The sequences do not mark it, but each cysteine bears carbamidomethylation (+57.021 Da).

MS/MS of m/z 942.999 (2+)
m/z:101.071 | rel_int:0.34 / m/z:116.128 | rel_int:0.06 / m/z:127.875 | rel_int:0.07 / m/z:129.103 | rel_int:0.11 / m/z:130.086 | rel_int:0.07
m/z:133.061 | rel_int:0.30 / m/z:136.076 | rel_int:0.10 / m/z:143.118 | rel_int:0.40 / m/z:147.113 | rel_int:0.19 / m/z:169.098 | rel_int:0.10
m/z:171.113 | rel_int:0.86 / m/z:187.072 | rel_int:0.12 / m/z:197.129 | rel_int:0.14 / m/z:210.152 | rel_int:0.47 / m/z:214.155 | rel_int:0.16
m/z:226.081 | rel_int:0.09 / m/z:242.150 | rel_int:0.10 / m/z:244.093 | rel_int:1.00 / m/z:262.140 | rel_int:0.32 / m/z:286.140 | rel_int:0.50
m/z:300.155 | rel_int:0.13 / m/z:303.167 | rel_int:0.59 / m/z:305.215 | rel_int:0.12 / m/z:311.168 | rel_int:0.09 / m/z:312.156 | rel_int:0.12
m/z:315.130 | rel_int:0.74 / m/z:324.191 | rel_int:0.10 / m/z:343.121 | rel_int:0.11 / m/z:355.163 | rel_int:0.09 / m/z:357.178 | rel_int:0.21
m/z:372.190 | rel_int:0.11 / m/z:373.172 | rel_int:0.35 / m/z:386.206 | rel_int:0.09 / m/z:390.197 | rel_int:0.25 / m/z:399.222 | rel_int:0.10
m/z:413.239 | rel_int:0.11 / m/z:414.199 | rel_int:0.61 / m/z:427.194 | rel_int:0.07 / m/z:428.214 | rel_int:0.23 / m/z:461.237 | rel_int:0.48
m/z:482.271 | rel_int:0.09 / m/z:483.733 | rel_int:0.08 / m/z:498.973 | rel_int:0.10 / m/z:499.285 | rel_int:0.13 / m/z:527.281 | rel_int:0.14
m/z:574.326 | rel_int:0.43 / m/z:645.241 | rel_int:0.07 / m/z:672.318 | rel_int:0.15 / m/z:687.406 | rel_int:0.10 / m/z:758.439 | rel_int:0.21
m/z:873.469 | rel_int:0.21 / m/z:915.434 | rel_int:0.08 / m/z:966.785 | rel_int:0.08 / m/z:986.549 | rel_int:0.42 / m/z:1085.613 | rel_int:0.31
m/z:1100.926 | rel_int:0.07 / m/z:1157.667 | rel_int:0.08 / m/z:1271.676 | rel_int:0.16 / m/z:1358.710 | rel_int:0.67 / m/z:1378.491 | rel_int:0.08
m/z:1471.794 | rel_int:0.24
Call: VADQISDAVLDAILAQDK, 0.99
PTMs: none | Elemental formula: C81H137N21O30 | Intensity explained: 75% | Cleavages seen: 15 of 17 | Protein: S-adenosylmethionine synthase (metK, Q0KF39) | Residues: 20-37 | Species: Cupriavidus necator | Precursor neutral mass: 1883.983 Da | Order not fixed by the main ion series: V1-A2, D7-A8
Peaks accounted for:
m/z:101.071 | rel_int:0.34 | label:imm Q / m/z:116.128 | rel_int:0.06 | label:n/a / m/z:127.875 | rel_int:0.07 | label:n/a / m/z:129.103 | rel_int:0.11 | label:y1-H2O+ / m/z:130.086 | rel_int:0.07 | label:y1-NH3+
m/z:133.061 | rel_int:0.30 | label:n/a / m/z:136.076 | rel_int:0.10 | label:n/a / m/z:143.118 | rel_int:0.40 | label:a2+ / m/z:147.113 | rel_int:0.19 | label:y1+ / m/z:169.098 | rel_int:0.10 | label:n/a
m/z:171.113 | rel_int:0.86 | label:b2+ / m/z:187.072 | rel_int:0.12 | label:int. AD / m/z:197.129 | rel_int:0.14 | label:n/a / m/z:210.152 | rel_int:0.47 | label:n/a / m/z:214.155 | rel_int:0.16 | label:int. QI-CO
m/z:226.081 | rel_int:0.09 | label:n/a / m/z:242.150 | rel_int:0.10 | label:int. QI / m/z:244.093 | rel_int:1.00 | label:int. DQ / m/z:262.140 | rel_int:0.32 | label:y2+ / m/z:286.140 | rel_int:0.50 | label:b3+
m/z:300.155 | rel_int:0.13 | label:int. LDA / m/z:303.167 | rel_int:0.59 | label:n/a / m/z:305.215 | rel_int:0.12 | label:n/a / m/z:311.168 | rel_int:0.09 | label:n/a / m/z:312.156 | rel_int:0.12 | label:n/a
m/z:315.130 | rel_int:0.74 | label:int. ADQ / m/z:324.191 | rel_int:0.10 | label:n/a / m/z:343.121 | rel_int:0.11 | label:n/a / m/z:355.163 | rel_int:0.09 | label:n/a / m/z:357.178 | rel_int:0.21 | label:int. DQI
m/z:372.190 | rel_int:0.11 | label:y3-H2O+ / m/z:373.172 | rel_int:0.35 | label:y3-NH3+ / m/z:386.206 | rel_int:0.09 | label:a4+ / m/z:390.197 | rel_int:0.25 | label:y3+ / m/z:399.222 | rel_int:0.10 | label:int. DAVL
m/z:413.239 | rel_int:0.11 | label:int. LDAI / m/z:414.199 | rel_int:0.61 | label:b4+ / m/z:427.194 | rel_int:0.07 | label:n/a / m/z:428.214 | rel_int:0.23 | label:int. ADQI / m/z:461.237 | rel_int:0.48 | label:y4+
m/z:482.271 | rel_int:0.09 | label:n/a / m/z:483.733 | rel_int:0.08 | label:n/a / m/z:498.973 | rel_int:0.10 | label:n/a / m/z:499.285 | rel_int:0.13 | label:a5+ / m/z:527.281 | rel_int:0.14 | label:b5+
m/z:574.326 | rel_int:0.43 | label:y5+ / m/z:645.241 | rel_int:0.07 | label:n/a / m/z:672.318 | rel_int:0.15 | label:n/a / m/z:687.406 | rel_int:0.10 | label:y6+ / m/z:758.439 | rel_int:0.21 | label:y7+
m/z:873.469 | rel_int:0.21 | label:y8+ / m/z:915.434 | rel_int:0.08 | label:n/a / m/z:966.785 | rel_int:0.08 | label:n/a / m/z:986.549 | rel_int:0.42 | label:y9+ / m/z:1085.613 | rel_int:0.31 | label:y10+
m/z:1100.926 | rel_int:0.07 | label:n/a / m/z:1157.667 | rel_int:0.08 | label:n/a / m/z:1271.676 | rel_int:0.16 | label:y12+ / m/z:1358.710 | rel_int:0.67 | label:y13+ / m/z:1378.491 | rel_int:0.08 | label:n/a
m/z:1471.794 | rel_int:0.24 | label:y14+

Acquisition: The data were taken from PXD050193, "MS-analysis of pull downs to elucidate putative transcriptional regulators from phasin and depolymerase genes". Source organism: Cupriavidus necator H16. Promoter pull-down assays with crude protein extracts of a Ralstonia eutropha (Cupriavidus necator) H16-derived PHA copolymer-producing strain were used to find putative transcriptional regulators of the phasin gene phaP1 and the depolymerase genes phaZ3 and phaZ5. Extracts came from the growth phase (24 h, basal PHA) and the PHA-accumulation phase (72 h) on canola oil. Recorded for this sample: strain: Re2058/pCB113 (derived from H16); material: promoter pull-down eluate from crude protein extract; medium: mineral salts medium with canola oil and urea; treatment: promoter DNA pull-down. The proteins were cleaved with trypsin. These spectra were measured on Q Exactive HF. Fragment m/z values are singly charged equivalents where a charge could be assigned, and as recorded otherwise.